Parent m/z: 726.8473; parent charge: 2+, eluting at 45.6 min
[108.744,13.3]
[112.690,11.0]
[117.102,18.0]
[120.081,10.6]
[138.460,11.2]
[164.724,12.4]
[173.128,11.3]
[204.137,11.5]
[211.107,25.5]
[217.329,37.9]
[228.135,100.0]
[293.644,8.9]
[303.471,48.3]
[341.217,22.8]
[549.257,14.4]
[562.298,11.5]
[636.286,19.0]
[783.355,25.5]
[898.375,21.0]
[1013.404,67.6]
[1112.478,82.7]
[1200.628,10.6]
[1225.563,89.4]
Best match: VQIVDDFSTDADK
Confidence: 0.99
Modifications: none; Precursor error: +1.4 ppm; Backbone bonds with an ion: 7 of 12; Organism: Drosophila melanogaster; Measured neutral mass: 1451.680 Da; Residues whose order the peaks leave open: V1-Q2, T9-K13
Peak assignments:
549.257 → y5
636.286 → y6
783.355 → y7
898.375 → y8
1013.404 → y9
1112.478 → y10
1225.563 → y11
228.135 → b2
341.217 → b3
211.107 → b2-NH3
120.081 → immonium F

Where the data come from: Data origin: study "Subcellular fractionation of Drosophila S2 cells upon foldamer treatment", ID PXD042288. Organism of origin: Drosophila melanogaster. Cells were separated with a subcellular protein fractionation kit with an adapted MNase step, then digested by iST with SP3. Peptides were run on nanoLC C18 with a 50-min gradient and DDA on a Q Exactive HF or Orbitrap Exploris 480. Sample conditions: material: cultured cells; medium: Schneider's Drosophila medium; time: 48 h. Digestion enzyme: trypsin. Peptides were fragmented with HCD and the spectra were recorded on Q Exactive HF.